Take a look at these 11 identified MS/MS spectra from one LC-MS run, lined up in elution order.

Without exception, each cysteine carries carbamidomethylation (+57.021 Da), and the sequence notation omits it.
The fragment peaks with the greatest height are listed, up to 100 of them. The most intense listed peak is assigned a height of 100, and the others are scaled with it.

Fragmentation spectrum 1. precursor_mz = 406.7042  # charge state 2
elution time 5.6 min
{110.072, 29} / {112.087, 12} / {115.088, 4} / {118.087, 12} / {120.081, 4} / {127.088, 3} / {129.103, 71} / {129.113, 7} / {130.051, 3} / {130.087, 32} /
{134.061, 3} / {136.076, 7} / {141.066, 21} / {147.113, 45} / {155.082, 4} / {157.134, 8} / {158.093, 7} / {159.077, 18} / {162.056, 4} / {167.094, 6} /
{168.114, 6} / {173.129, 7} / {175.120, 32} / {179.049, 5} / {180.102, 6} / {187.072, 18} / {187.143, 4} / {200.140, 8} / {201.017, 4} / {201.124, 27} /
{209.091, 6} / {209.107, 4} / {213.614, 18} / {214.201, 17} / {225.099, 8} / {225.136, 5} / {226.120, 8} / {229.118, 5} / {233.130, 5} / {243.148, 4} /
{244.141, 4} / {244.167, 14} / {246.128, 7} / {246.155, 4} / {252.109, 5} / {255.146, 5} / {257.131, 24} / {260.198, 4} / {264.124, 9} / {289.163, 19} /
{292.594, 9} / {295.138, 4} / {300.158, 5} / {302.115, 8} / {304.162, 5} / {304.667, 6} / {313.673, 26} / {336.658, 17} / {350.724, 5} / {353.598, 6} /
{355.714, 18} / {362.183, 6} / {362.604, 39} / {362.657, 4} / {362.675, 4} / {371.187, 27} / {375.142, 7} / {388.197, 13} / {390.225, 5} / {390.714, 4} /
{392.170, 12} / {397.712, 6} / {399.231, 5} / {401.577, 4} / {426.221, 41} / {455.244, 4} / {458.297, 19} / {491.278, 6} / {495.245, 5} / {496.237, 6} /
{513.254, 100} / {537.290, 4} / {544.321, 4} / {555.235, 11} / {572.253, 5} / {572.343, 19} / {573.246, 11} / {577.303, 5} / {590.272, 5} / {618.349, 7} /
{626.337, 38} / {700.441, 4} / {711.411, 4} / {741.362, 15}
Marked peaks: 175.120: y1, 289.163: y2, 426.221: y3, 513.254: y4, 257.131: y4++, 626.337: y5, 313.673: y5++, 741.362: y6, 371.187: y6++, 187.072: b2, 300.158: b3, 158.093: y1-NH3, 495.245: y4-H2O, 304.667: y5-H2O++, 362.183: y6-H2O++, 362.675: y6-NH3++, 159.077: a2, 110.072: Imm-H, 112.087: Imm-R-NH3, 129.113: Imm-R
Sequence: ADLSHNR
Estimated confidence: 99%

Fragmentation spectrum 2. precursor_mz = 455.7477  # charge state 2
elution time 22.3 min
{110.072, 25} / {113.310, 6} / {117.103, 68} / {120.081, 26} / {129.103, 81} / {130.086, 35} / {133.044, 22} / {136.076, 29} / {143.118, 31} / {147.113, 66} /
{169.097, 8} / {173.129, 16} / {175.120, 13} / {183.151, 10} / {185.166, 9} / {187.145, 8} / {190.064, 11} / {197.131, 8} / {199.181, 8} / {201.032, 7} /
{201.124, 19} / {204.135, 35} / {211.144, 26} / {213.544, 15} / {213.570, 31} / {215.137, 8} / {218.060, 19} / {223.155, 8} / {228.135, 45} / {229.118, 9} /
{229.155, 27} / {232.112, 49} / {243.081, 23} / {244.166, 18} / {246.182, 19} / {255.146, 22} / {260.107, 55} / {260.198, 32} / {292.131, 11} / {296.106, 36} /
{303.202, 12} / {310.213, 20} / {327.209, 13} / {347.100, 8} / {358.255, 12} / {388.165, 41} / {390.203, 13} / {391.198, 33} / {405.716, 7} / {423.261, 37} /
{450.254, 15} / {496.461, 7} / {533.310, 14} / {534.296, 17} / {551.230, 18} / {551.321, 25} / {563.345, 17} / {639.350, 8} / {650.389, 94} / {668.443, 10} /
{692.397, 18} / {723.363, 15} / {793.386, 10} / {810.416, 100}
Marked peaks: 147.113: y1, 260.198: y2, 423.261: y3, 551.321: y4, 650.389: y5, 810.416: y6, 405.716: y6++, 260.107: b2, 129.103: y1-H2O, 130.086: y1-NH3, 533.310: y4-H2O, 534.296: y4-NH3, 793.386: y6-NH3, 232.112: a2, 388.165: internal CVQ, 391.198: internal VQY, 551.230: internal CVQY, 133.044: Imm-C(cam), 136.076: Imm-Y
Sequence: VCVQYLK isolated at M+1
Estimated confidence: 99%

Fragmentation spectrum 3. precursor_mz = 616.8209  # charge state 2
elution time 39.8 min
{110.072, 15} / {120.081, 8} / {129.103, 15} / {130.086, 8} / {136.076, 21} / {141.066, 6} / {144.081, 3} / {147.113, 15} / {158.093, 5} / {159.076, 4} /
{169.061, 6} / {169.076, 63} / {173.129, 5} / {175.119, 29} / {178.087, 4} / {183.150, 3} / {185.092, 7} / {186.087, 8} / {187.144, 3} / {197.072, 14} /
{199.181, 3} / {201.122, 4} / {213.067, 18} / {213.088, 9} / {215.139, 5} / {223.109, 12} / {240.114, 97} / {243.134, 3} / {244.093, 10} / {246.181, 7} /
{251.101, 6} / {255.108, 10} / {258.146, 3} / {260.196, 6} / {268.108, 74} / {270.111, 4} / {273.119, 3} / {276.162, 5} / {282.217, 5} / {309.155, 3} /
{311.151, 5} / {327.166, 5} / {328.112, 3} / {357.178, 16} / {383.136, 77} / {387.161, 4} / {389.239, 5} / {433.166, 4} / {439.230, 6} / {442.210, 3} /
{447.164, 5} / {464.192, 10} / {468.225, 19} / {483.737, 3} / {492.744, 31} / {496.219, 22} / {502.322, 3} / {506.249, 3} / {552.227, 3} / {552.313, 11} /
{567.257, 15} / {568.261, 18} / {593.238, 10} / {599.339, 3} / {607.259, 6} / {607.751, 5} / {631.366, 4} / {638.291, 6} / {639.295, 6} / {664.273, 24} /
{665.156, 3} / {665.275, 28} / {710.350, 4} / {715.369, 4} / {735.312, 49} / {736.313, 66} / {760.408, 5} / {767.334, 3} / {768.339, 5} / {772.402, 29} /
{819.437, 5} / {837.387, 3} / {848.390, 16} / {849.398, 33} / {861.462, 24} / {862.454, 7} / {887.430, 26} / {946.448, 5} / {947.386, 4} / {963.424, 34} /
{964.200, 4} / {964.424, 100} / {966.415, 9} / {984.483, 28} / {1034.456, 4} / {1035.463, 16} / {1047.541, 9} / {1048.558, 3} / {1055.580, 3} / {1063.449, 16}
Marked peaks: 147.113: y1, 389.239: y3, 502.322: y4, 631.366: y5, 760.408: y6, 861.462: y7, 186.087: b2, 273.119: b3, 129.103: y1-H2O, 130.086: y1-NH3, 258.146: y2-H2O, 169.061: b2-NH3, 255.108: b3-H2O, 158.093: a2
Sequence: ANSVTEEILEK
Estimated confidence: 90%

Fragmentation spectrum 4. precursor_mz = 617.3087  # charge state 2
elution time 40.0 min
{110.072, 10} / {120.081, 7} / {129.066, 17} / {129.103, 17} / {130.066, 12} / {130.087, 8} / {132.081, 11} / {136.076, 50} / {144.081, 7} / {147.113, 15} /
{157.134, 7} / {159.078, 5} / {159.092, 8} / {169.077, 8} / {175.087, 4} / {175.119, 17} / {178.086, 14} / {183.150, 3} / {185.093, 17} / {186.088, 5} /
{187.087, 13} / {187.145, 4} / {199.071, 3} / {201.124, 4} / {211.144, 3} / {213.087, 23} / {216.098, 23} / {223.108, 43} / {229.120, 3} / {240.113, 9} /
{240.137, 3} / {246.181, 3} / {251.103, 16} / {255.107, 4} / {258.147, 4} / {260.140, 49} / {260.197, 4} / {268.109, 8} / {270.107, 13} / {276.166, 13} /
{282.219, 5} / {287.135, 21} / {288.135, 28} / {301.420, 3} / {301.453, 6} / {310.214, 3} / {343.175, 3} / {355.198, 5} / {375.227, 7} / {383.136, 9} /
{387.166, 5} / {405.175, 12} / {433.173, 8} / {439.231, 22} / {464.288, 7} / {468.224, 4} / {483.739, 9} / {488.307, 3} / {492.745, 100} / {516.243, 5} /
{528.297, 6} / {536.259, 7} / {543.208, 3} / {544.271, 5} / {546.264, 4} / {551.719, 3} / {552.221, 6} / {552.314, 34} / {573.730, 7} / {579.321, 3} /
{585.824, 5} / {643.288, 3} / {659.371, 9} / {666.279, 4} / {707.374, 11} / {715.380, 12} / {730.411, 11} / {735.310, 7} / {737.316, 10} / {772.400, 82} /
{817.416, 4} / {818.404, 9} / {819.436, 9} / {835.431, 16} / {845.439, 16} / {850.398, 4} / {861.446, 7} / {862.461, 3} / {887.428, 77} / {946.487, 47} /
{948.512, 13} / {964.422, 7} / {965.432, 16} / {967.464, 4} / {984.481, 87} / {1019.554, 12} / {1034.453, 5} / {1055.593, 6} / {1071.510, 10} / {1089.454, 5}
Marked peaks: 147.113: y1, 375.227: y3, 488.307: y4, 659.371: y6, 730.411: y7, 845.439: y8, 946.487: y9, 288.135: b2, 129.103: y1-H2O, 130.087: y1-NH3, 258.147: y2-H2O, 260.140: a2, 159.092: Imm-W
Sequence: TWTDAGNLVEK
Estimated confidence: 95%

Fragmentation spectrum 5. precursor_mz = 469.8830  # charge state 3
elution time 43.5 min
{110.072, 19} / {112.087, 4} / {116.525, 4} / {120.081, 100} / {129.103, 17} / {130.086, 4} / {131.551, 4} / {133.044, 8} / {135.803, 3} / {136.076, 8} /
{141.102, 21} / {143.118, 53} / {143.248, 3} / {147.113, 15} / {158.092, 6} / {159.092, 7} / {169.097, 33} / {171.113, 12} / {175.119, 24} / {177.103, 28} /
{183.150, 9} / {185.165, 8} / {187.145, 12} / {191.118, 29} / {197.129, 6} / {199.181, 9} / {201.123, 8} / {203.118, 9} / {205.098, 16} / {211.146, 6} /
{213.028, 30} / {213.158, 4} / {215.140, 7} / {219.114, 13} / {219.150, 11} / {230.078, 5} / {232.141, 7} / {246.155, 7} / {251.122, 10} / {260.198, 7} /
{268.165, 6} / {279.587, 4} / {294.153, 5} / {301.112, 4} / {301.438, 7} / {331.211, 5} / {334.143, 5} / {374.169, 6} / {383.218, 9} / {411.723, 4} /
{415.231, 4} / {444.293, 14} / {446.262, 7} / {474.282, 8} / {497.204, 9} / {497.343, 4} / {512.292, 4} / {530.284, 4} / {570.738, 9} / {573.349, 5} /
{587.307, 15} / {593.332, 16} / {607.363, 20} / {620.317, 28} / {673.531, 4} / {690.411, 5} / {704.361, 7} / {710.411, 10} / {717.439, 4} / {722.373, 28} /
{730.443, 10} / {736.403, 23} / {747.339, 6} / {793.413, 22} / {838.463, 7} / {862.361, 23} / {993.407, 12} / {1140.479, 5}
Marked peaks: 175.119: y1, 246.155: y2, 383.218: y3, 530.284: y4, 587.307: y5, 294.153: y5++, 747.339: y6, 374.169: y6++, 862.361: y7, 993.407: y8, 497.204: y8++, 1140.479: y9, 570.738: y9++, 169.097: b2, 268.165: b3, 415.231: b4, 158.092: y1-NH3, 141.102: a2, 110.072: Imm-H, 112.087: Imm-R-NH3, 120.081: Imm-F, 133.044: Imm-C(cam)
Sequence: PAVFMDCGFHAR
Estimated confidence: 99%

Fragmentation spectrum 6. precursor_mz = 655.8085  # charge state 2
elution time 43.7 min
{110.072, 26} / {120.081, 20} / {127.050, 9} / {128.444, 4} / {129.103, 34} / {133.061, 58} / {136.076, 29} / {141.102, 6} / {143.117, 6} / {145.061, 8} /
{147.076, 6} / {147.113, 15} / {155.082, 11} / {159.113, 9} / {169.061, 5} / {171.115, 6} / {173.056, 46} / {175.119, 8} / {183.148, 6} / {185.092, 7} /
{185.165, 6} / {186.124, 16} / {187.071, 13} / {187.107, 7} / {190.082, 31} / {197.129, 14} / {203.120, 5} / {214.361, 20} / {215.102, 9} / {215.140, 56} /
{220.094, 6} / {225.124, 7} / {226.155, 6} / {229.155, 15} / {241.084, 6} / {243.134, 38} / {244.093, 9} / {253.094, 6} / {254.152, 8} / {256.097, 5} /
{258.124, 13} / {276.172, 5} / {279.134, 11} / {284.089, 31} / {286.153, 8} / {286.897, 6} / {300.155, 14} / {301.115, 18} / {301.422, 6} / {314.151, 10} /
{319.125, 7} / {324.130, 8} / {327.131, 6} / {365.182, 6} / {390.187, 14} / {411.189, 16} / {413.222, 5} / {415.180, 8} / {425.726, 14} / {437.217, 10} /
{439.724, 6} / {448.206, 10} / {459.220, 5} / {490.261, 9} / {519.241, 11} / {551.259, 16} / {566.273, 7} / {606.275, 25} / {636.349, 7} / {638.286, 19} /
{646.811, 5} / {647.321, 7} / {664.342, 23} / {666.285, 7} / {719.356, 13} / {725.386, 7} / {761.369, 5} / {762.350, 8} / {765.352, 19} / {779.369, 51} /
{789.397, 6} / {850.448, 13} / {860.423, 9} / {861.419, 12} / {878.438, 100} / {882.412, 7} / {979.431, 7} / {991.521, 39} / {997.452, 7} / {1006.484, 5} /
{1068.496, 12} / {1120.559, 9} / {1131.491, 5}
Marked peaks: 448.206: y4, 519.241: y5, 606.275: y6, 719.356: y7, 882.412: y8, 997.452: y9, 1068.496: y10, 243.134: b2, 979.431: y9-H2O, 225.124: b2-H2O, 411.189: b4-H2O, 215.140: a2, 646.811: precursor-H2O++, 136.076: Imm-Y
Sequence: EIADYLSAGKDE
Estimated confidence: 95%

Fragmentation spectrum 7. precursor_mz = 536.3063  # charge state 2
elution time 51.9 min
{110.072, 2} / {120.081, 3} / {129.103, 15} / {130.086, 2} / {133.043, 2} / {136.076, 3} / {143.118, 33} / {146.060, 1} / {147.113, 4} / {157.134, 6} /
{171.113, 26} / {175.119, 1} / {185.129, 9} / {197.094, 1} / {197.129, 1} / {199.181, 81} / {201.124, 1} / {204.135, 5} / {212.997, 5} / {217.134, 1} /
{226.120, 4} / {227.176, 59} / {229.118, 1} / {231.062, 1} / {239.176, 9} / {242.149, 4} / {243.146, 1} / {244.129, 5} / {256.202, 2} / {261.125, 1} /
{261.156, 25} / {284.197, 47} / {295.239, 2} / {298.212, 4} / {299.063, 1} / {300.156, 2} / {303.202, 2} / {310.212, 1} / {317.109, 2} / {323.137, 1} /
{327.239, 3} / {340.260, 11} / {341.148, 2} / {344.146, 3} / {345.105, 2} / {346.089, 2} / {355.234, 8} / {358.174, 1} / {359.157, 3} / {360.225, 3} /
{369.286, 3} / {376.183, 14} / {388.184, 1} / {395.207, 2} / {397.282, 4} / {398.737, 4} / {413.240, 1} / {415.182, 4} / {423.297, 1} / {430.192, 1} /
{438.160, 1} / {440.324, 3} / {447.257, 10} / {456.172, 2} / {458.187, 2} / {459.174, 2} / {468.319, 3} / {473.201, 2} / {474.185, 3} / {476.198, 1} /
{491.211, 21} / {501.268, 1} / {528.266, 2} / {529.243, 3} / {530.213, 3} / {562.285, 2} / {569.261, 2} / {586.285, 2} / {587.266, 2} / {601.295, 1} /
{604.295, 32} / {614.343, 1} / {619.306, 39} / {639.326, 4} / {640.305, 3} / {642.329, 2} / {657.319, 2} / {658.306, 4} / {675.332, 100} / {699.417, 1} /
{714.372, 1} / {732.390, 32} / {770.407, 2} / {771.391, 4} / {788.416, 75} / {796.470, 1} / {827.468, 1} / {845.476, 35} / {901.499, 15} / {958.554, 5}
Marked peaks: 147.113: y1, 261.156: y2, 376.183: y3, 491.211: y4, 604.295: y5, 675.332: y6, 788.416: y7, 901.499: y8, 171.113: b2, 284.197: b3, 397.282: b4, 468.319: b5, 129.103: y1-H2O, 130.086: y1-NH3, 243.146: y2-H2O, 244.129: y2-NH3, 358.174: y3-H2O, 359.157: y3-NH3, 473.201: y4-H2O, 474.185: y4-NH3, 586.285: y5-H2O, 587.266: y5-NH3, 657.319: y6-H2O, 658.306: y6-NH3, 770.407: y7-H2O, 771.391: y7-NH3, 143.118: a2, 256.202: a3, 369.286: a4, 440.324: a5, 157.134: internal IA-CO, 185.129: internal IA, 199.181: internal LI-CO, 201.124: internal LD-CO, 227.176: internal LI, 229.118: internal LD, 231.062: internal DD, 298.212: internal IIA, 300.156: internal ALD, 340.260: internal LII, 344.146: internal LDD, 345.105: internal DDN, 413.240: internal IALD, 415.182: internal ALDD, 458.187: internal LDDN
Sequence: GLIIALDDNK
Estimated confidence: 99%

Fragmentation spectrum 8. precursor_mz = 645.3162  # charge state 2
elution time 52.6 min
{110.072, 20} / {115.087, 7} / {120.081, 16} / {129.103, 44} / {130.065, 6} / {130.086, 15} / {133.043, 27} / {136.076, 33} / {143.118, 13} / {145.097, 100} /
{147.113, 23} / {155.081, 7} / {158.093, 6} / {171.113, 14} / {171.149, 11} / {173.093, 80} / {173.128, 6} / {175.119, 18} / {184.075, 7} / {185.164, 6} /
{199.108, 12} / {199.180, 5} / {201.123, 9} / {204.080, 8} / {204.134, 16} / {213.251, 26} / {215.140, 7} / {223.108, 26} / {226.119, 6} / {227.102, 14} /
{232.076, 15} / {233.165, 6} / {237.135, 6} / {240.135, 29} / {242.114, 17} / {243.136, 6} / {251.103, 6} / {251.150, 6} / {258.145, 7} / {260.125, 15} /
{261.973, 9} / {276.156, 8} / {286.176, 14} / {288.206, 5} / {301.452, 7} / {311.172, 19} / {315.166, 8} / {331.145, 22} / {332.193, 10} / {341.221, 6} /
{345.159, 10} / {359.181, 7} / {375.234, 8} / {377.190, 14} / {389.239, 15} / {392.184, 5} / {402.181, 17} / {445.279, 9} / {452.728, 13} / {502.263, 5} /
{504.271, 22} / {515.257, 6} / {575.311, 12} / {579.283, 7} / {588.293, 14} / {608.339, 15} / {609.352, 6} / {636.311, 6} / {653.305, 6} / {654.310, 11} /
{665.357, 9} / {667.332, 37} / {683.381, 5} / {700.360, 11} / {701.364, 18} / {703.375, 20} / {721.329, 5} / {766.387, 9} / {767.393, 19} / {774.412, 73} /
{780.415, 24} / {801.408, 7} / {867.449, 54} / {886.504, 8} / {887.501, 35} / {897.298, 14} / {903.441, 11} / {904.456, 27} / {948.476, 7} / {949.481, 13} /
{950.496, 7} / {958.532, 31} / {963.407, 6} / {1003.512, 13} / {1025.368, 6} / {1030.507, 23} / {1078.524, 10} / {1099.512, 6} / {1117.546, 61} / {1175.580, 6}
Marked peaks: 147.113: y1, 276.156: y2, 389.239: y3, 504.271: y4, 667.332: y5, 780.415: y6, 867.449: y7, 1030.507: y8, 1117.546: y9, 173.093: b2, 260.125: b3, 129.103: y1-H2O, 130.086: y1-NH3, 258.145: y2-H2O, 155.081: b2-H2O, 242.114: b3-H2O, 145.097: a2, 636.311: precursor-H2O++, 392.184: internal IYD, 136.076: Imm-Y
Sequence: TASYSIYDLEK
Estimated confidence: 99%

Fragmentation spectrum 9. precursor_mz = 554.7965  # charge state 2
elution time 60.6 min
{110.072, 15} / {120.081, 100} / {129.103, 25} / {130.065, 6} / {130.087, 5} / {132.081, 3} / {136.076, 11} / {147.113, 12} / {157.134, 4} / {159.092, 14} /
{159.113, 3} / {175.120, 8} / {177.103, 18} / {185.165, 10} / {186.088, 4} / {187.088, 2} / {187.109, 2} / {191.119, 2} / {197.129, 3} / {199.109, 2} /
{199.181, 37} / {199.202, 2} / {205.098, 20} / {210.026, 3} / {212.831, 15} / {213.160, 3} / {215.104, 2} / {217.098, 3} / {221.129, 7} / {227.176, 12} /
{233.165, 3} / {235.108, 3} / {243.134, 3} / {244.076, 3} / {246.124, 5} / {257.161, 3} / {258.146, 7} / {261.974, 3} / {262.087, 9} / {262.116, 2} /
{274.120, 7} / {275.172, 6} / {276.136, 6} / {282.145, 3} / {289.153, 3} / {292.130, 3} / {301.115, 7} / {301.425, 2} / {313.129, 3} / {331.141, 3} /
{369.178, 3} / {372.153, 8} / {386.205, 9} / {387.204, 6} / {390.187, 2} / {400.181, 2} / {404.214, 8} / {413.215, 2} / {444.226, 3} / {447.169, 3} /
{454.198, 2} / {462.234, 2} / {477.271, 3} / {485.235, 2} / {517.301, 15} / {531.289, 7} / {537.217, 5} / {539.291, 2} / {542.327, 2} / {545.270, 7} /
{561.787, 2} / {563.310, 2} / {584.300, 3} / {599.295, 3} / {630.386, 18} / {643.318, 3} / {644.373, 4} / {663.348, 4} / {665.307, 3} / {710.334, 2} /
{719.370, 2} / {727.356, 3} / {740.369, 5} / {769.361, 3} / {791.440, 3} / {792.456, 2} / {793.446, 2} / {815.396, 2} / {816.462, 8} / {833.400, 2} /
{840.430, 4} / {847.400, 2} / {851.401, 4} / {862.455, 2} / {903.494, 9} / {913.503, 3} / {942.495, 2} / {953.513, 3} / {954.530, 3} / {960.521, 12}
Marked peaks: 147.113: y1, 275.172: y2, 404.214: y3, 517.301: y4, 630.386: y5, 816.462: y6, 903.494: y7, 960.521: y8, 205.098: b2, 292.130: b3, 129.103: y1-H2O, 130.087: y1-NH3, 257.161: y2-H2O, 258.146: y2-NH3, 386.205: y3-H2O, 942.495: y8-H2O, 187.088: b2-H2O, 274.120: b3-H2O, 177.103: a2, 199.181: internal LI-CO, 227.176: internal LI, 243.134: internal IE, 313.129: internal GSW-H2O, 331.141: internal GSW, 387.204: internal SWL, 444.226: internal GSWL, 120.081: Imm-F, 159.092: Imm-W
Sequence: FGSWLIEQK isolated at M+1
Estimated confidence: 99%

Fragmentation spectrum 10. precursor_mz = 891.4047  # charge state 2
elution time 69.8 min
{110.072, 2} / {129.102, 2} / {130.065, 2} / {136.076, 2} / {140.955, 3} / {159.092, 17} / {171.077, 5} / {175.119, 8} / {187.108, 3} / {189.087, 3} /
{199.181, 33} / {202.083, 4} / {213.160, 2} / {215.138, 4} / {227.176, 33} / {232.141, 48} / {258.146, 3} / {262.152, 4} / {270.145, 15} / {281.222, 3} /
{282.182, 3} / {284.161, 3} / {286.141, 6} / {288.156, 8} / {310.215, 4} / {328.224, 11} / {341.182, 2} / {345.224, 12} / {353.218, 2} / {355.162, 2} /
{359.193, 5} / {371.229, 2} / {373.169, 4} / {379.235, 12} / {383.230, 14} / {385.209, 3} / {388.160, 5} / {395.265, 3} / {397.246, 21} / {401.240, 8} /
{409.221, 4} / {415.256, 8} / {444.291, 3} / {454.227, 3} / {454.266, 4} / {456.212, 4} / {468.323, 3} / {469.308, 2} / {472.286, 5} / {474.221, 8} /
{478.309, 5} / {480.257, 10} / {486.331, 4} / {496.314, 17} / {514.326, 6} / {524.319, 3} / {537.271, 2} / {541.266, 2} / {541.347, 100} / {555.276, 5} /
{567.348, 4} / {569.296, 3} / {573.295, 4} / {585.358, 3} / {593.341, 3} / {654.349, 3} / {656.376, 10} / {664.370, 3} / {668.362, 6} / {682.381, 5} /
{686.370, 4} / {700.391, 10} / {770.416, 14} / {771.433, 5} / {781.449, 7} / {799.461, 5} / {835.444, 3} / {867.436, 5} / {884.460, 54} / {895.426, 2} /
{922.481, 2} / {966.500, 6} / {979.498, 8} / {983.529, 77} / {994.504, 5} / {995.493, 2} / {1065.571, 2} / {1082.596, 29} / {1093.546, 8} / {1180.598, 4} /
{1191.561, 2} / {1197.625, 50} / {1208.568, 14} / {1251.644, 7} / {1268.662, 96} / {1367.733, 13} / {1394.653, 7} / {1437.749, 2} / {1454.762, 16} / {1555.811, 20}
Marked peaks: 175.119: y1, 262.152: y2, 409.221: y3, 480.257: y4, 593.341: y5, 835.444: y7, 922.481: y8, 979.498: y9, 1093.546: y10, 1208.568: y11, 1394.653: y12, 202.083: b2, 388.160: b3, 159.092: Imm-W
Sequence: SNWWDNGSNQIAFSR
Estimated confidence: 90%

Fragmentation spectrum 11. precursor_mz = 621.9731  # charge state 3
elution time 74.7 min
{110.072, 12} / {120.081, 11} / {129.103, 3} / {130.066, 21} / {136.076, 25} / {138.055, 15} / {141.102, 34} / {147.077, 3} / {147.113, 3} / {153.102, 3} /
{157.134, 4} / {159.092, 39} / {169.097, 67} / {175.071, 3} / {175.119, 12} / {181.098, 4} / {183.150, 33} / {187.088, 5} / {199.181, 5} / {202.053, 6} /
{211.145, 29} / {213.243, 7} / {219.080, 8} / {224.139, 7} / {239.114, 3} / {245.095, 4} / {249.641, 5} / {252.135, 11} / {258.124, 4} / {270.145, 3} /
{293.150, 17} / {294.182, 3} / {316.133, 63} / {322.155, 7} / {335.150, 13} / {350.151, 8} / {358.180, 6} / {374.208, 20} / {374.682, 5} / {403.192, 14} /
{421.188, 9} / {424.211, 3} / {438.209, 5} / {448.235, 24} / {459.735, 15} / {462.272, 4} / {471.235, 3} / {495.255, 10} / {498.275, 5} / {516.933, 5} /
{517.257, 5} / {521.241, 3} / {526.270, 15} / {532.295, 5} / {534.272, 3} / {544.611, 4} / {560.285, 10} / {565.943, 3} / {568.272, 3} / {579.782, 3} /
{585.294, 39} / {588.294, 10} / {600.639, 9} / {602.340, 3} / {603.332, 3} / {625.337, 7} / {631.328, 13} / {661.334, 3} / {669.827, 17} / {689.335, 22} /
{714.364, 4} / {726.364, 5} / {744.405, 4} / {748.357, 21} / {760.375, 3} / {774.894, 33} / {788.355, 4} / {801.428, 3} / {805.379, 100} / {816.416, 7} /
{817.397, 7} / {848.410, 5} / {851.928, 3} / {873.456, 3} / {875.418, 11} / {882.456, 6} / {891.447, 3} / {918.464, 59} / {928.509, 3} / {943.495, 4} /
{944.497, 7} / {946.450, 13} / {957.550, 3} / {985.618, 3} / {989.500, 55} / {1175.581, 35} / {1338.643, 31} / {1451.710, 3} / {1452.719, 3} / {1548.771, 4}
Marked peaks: 175.119: y1, 335.150: y2, 448.235: y3, 585.294: y4, 293.150: y4++, 748.357: y5, 374.682: y5++, 805.379: y6, 403.192: y6++, 918.464: y7, 459.735: y7++, 989.500: y8, 495.255: y8++, 1175.581: y9, 588.294: y9++, 1338.643: y10, 669.827: y10++, 726.364: y11++, 1548.771: y12, 774.894: y12++, 516.933: y12+++, 848.410: y13++, 565.943: y13+++, 169.097: b2, 316.133: b3, 526.270: b5, 689.335: b6, 875.418: b7, 946.450: b8, 568.272: y4-NH3, 788.355: y6-NH3, 579.782: y9-NH3++, 816.416: y13-CH4SO++, 252.135: b3-CH4SO, 462.272: b5-CH4SO, 625.337: b6-CH4SO, 882.456: b8-CH4SO, 141.102: a2, 498.275: a5, 661.334: a6, 600.639: precursor-CH4SO+++, 183.150: internal PI-CO, 211.145: internal PI, 219.080: internal AM[Oxidation], 245.095: internal M[Oxidation]P, 258.124: internal WA, 322.155: internal YW-CO, 350.151: internal YW, 358.180: internal M[Oxidation]PI, 374.208: internal PIY, 421.188: internal YWA, 471.235: internal LGYH, 521.241: internal M[Oxidation]PIY, 534.272: internal IYWA, 560.285: internal PIYW, 631.328: internal PIYWA, 744.405: internal PIYWAL, 110.072: Imm-H, 136.076: Imm-Y, 159.092: Imm-W
Sequence: PAM[Oxidation]PIYWALGYHLCR
Estimated confidence: 90%

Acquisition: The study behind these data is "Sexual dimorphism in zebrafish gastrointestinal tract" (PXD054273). This sample is of Danio rerio origin. Recorded for this sample: material: gastrointestinal tract. Peptides were produced with trypsin as the protease. The mass spectrometer used was Q Exactive HF, with HCD as the fragmentation method.